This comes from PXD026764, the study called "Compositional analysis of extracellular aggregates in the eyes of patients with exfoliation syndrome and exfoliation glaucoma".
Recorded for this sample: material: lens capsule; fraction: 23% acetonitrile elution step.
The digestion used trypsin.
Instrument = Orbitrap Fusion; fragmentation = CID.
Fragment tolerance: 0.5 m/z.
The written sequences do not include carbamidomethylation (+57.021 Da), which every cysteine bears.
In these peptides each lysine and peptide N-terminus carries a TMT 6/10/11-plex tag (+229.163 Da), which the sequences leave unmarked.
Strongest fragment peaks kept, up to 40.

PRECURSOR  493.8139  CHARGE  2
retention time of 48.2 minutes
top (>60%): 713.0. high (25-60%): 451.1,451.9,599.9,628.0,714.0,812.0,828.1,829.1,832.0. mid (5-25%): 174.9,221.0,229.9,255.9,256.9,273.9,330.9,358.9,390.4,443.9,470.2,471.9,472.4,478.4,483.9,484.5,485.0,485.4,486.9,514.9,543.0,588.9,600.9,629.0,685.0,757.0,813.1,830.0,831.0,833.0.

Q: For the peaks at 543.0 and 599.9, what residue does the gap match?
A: The observed gap, 56.9, agrees with the residue mass of glycine (G), 57.0.

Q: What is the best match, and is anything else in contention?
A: EIAGLVR
Match probability: 90%
Also possible: none close

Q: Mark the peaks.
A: y1+ 174.9, y2+ 273.9, y6+ 628.0, b1+ 358.9, b2+ 471.9, b3+ 543.0, b4+ 599.9, b5+ 713.0, b6+ 812.0, y2-H2O+ 255.9, a1+ 330.9, y4+ or a2+ 443.9, y5+ or a3+ 514.9, prec-H2O++ 484.5, b4+ iso1 600.9, y6+ iso1 629.0, b5+ iso1 714.0, b6+ iso1 813.1